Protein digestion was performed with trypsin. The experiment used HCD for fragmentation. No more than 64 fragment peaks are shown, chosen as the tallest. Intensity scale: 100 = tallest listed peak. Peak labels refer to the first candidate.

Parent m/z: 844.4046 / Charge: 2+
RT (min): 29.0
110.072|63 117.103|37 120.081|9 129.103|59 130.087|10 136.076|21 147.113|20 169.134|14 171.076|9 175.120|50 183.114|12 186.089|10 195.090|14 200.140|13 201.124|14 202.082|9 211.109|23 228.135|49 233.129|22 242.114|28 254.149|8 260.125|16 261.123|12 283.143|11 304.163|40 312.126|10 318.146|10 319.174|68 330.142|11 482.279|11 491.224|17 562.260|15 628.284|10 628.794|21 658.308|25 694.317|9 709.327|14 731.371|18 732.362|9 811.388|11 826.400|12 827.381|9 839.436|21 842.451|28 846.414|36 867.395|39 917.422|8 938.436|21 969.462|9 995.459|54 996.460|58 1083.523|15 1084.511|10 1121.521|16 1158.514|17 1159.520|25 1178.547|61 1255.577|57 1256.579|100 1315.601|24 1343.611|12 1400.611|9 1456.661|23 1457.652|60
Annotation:
| m/z | ion |
|---|---|
| 110.072 | imm H |
| 120.081 | imm F |
| 171.076 | b2-H2O |
| 175.120 | y1 |
| 242.114 | b3-H2O |
| 260.125 | b3 |
| 304.163 | y2 |
| 658.308 | y12++ |
| 731.371 | y6 |
| 917.422 | y8 |
| 1121.521 | y10 |
| 1178.547 | y11 |
| 1315.601 | y12 |
Rank 1: STALHGGFADAQLDER
Confidence: near certain
PTMs: none | Precursor mass error: -0.9 ppm | Share of listed intensity explained: 24% | Backbone bonds with an ion: 8 of 15 | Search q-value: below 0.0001 | Order not shown by the fragments: S1-A3, G7-F8, A9-D10, A11-D14